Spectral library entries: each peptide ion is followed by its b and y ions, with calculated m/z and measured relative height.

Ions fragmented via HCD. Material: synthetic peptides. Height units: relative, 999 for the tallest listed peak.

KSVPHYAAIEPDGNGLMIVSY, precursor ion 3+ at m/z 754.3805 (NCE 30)
182.08  999 (y1) | 216.13  63 (b2) | 269.11  909 (y2) |
315.20  35 (b3) | 368.18  101 (y3) | 427.73  129 (b8 2+) |
484.27  51 (b9 2+) | 548.79  125 (b10 2+) | 768.88  601 (b15 2+) |
783.41  68 (b7) | 825.42  825 (b16 2+) | 854.45  90 (b8) |
890.94  874 (b17 2+) | 947.48  390 (b18 2+) | 967.54  82 (b9) |
997.01  105 (b19 2+) | 1040.53  69 (b20 2+) | 1096.58  166 (b10)

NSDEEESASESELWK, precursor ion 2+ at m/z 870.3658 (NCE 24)
147.11  88 (y1) | 202.08  398 (b2) | 333.19  336 (y2) |
446.15  273 (b4) | 446.28  182 (y3) | 575.19  195 (b5) |
662.35  330 (y5) | 704.24  171 (b6) | 791.39  164 (y6) |
878.43  490 (y7) | 949.46  406 (y8) | 1036.49  999 (y9) |
1165.54  599 (y10) | 1294.58  514 (y11) | 1538.65  243 (y13)

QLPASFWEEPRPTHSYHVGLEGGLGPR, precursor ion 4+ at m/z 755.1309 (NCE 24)
175.12  107 (y1) | 242.15  237 (b2) | 272.17  56 (y2) |
329.19  162 (y3) | 477.77  252 (y10 2+) | 499.30  74 (y5) |
546.30  107 (y11 2+) | 556.32  463 (y6) | 644.34  58 (b6) |
671.33  149 (b11 2+) | 671.35  149 (y13 2+) | 685.36  442 (y7) |
688.66  756 (b17 3+) | 721.69  620 (b18 3+) | 739.88  176 (y14 2+) |
740.69  817 (b19 3+) | 778.39  176 (b20 3+) | 790.40  148 (y15 2+) |
792.06  101 (y21 3+) | 798.45  197 (y8) | 821.40  410 (b21 3+) |
830.42  107 (b7) | 838.93  999 (y16 2+) | 840.41  181 (b22 3+) |
841.08  96 (y22 3+) | 855.47  983 (y9) | 870.09  104 (y23 3+) |
882.43  110 (b15 2+) | 926.12  659 (y25 3+) | 954.54  248 (y10) |
1032.49  283 (b17 2+) | 1110.53  229 (b19 2+)

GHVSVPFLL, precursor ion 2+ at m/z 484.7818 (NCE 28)
132.10  242 (y1) | 195.09  59 (b2) | 245.19  270 (y2) |
289.16  283 (b6 2+) | 294.16  117 (b3) | 362.69  46 (b7 2+) |
381.19  62 (b4) | 419.23  53 (b8 2+) | 480.26  476 (b5) |
489.31  77 (y4) | 577.31  71 (b6) | 724.38  999 (b7) |
837.46  182 (b8)